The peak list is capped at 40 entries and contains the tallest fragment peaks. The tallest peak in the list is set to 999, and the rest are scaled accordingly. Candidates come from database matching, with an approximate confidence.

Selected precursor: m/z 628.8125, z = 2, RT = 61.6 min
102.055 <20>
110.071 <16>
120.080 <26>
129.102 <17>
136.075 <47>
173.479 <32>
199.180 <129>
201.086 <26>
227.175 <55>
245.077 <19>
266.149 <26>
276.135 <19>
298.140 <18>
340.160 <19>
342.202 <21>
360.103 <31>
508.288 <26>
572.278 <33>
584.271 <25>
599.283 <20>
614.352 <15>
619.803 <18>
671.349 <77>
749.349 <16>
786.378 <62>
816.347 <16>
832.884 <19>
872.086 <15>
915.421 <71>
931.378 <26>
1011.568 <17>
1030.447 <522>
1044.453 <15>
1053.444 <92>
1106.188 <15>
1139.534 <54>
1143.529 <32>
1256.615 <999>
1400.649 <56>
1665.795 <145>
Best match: LIDEDYYARV
Assignment confidence: high
Modifications: none
Elemental formula: C57H85N13O19
Calculated mass: 1255.6085 Da
Share of listed intensity explained: 74%
Backbone bonds with an ion: 7 of 9
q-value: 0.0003
Protein match: Splicing factor 3B subunit 1 (SF3B1, O75533)
Protein's organism: Homo sapiens
Residues the ladder does not order: Y7-R9
Annotated peaks:
508.288 → y4
671.349 → y5
786.378 → y6
915.421 → y7
1030.447 → y8
1143.529 → y9
227.175 → b2
342.202 → b3
1139.534 → b9
199.180 → a2
619.803 → parent-H2O(2+)
1256.615 → parent
360.103 → internal DED
102.055 → Imm-E
136.075 → Imm-Y

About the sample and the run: The sample material stems from Homo sapiens. Sample conditions: run type: fraction series; strain: SK-N-MC expressing HLA-A*02:01; material: cells; health: Ewing sarcoma; treatment: untreated; extract: HLA class I peptides (bb7.2 immunoprecipitation); fraction: 10. The spectra come from peptides that were not subjected to protease digestion. The peptides were measured on Orbitrap Fusion.